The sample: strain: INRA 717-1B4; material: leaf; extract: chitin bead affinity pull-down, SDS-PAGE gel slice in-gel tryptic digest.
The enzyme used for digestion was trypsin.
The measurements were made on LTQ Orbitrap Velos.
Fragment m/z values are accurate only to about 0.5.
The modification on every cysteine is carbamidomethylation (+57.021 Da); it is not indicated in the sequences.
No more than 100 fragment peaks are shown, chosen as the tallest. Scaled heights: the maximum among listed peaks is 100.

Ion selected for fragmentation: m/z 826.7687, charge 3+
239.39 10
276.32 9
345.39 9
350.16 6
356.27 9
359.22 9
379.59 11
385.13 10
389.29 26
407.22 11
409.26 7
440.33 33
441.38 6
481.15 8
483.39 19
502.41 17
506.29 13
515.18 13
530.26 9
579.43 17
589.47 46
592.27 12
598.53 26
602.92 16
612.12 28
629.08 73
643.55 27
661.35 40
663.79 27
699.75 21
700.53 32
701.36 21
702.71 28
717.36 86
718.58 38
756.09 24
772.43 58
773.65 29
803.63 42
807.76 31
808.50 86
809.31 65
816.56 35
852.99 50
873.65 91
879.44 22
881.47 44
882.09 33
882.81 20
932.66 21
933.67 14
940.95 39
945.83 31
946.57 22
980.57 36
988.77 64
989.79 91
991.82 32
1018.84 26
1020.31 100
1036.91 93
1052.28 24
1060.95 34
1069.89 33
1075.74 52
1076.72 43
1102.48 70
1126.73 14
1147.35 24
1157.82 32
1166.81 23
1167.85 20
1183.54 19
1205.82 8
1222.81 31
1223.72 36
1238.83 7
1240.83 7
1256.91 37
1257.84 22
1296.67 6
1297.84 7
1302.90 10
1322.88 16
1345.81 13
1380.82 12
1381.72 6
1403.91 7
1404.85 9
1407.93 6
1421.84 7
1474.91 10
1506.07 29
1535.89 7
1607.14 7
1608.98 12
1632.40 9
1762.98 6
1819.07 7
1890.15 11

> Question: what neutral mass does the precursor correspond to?
Using (m/z − 1.00728) × 3, the mass is 2477.284 Da.

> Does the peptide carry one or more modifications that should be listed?
Yes - oxidation on M9.

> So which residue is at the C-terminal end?
K = lysine.

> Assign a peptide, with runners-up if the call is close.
{"AGVLVGTGM[Oxidation]GGLQVFSDGVQSLIEK": "99%"}

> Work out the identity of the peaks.
1020.31 y20++, 1036.91 b22-H2O++, 873.65 y8, 717.36 y6, 629.08 b14++, 1102.48 b23++, 988.77 y9, 1075.74 y10, 589.47 y5, 881.47 b19++, 1076.72 y10 13C, 803.63 b17++, 661.35 y12++, 940.95 y18++, 1256.91 b14, 816.56 y7, 1069.89 y21++, 440.33 b5, 991.82 y19++, 1157.82 b13 or b24-H2O++, 1222.81 y11, 945.83 b20++, 702.71 b15++, 612.12 y11++, 598.53 b7, 389.29 y3, 1166.81 b24++ or y23-H2O++, 1257.84 b14 13C, 579.43 b13++, 502.41 y4, 1890.15 b20, 276.32 y2, 1205.82 y11-NH3, 1403.91 b15, 1238.83 b14-H2O, 441.38 b5 13C

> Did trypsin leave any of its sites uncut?
None.

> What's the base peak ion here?
At m/z 1020.31 the ion is y20++, which denotes the last 20 residues (GTGMGGLQVFSDGVQSLIEK), charge 2+.